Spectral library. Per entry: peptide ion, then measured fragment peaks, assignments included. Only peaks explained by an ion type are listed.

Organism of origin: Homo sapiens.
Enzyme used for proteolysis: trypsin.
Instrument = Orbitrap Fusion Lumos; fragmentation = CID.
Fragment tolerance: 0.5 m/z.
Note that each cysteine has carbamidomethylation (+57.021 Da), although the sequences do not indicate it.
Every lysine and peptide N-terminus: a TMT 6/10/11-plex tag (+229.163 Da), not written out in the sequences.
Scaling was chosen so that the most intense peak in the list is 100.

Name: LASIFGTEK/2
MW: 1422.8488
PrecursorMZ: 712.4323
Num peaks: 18
343.26 39 b1
376.33 94 y1
377.33 19 y1+i
414.32 30 b2
473.35 32 a3
501.34 54 b3
586.43 20 a4
588.44 28 y3-H2O
596.51 30 b4-H2O
614.47 42 b4
663.50 50 y4
703.49 100 p-H2O(2+)
761.64 39 b5
810.52 80 y5
923.62 34 y6
1010.62 56 y7
1048.61 79 b8
1081.70 53 y8
ID confidence: 99%